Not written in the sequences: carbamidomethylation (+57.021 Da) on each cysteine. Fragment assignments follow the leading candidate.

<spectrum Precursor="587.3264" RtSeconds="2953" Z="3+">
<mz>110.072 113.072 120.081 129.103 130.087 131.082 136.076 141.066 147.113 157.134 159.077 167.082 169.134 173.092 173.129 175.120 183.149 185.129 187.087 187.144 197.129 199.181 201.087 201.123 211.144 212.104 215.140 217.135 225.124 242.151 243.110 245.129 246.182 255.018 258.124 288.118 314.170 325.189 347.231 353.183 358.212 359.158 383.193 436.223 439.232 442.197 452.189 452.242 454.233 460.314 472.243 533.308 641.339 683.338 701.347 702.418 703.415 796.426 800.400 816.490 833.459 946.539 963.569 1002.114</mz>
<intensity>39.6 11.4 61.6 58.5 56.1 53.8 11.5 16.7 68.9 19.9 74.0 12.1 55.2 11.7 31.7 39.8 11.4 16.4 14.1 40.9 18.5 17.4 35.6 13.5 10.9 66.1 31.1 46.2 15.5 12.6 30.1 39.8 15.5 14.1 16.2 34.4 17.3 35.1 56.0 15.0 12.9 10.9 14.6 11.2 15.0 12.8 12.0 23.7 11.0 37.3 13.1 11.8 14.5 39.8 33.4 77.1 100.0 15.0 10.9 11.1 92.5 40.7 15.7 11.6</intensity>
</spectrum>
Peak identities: y1 +K at 147.113; y2 +V at 246.182; y3 +T at 347.231; y4 +L at 460.314; y6 +NQ at 702.418; y7 +M at 833.459; y8 +L at 946.539; b2 +AS at 159.077; b4 +AE at 359.158; b5 +L at 472.243; b7 +QT at 701.347; y1-H2O at 129.103; y1-NH3 at 130.087; b2-H2O at 141.066; b3-H2O at 212.104; b5-H2O at 454.233; b7-H2O at 683.338; b8-H2O at 796.426; a2 at 131.082; internal AE-CO at 173.092; internal TV-CO at 173.129; internal TL-CO at 187.144; internal TL-H2O at 197.129; internal AE at 201.087; internal TV at 201.123; internal TL at 215.140; internal LQ at 242.151; internal NQ at 243.110; internal SAE at 288.118; internal AEL at 314.170
Peptide candidates:
1. ASAELQTLLMNQLTVK, 99%
Chemical formula: C76H134N20O25S
Calculated mass: 1758.9550 Da
Explained intensity: 59%
From protein: Anaphase-promoting complex subunit 4 (ANAPC4, Q9UJX5)
Position in protein: 313-328
Measured neutral mass: 1758.957 Da
Order not fixed by the main ion series: A1-S2, A3-E4, Q6-T7, N11-Q12

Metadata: The material is from Homo sapiens. The peptides come from proteins digested with trypsin. MS2 fragmentation method: HCD.